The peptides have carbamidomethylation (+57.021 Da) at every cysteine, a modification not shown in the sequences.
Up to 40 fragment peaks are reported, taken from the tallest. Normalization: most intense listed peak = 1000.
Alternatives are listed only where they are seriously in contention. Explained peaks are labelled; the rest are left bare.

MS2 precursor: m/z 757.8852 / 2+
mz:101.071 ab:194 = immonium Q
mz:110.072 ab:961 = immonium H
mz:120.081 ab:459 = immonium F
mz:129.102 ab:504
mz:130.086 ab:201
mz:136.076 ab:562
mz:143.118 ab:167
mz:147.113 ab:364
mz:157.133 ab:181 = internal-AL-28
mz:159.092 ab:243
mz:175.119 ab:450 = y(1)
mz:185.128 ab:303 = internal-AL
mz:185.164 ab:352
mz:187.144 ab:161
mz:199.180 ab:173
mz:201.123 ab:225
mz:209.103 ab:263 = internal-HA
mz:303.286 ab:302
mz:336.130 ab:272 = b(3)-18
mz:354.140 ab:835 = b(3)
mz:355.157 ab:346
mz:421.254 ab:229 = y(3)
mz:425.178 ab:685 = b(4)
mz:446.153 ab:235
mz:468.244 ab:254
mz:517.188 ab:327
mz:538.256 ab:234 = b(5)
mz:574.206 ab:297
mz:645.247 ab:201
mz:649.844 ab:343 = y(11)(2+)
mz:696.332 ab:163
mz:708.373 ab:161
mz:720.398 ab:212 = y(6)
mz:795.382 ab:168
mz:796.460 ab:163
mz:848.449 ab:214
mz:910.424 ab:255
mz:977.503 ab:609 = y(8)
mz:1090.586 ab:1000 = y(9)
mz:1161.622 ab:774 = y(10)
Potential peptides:
  DTHALEQALDFVR 99%
Precursor mass error: +2.2 ppm
Matched intensity: 57%
Backbone bonds with an ion: 7 of 12
Source protein: Metabotropic glutamate receptor 2 (GRM2, Q14416)
Location: 95-107
Species: Homo sapiens

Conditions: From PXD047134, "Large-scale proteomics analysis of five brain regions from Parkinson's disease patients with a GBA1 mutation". Organism of origin: Homo sapiens. Sample details: material: brain tissue; clinical group: control. Peptides were produced with trypsin as the protease. For these measurements the instrument was Q Exactive HF and fragmentation was done by HCD.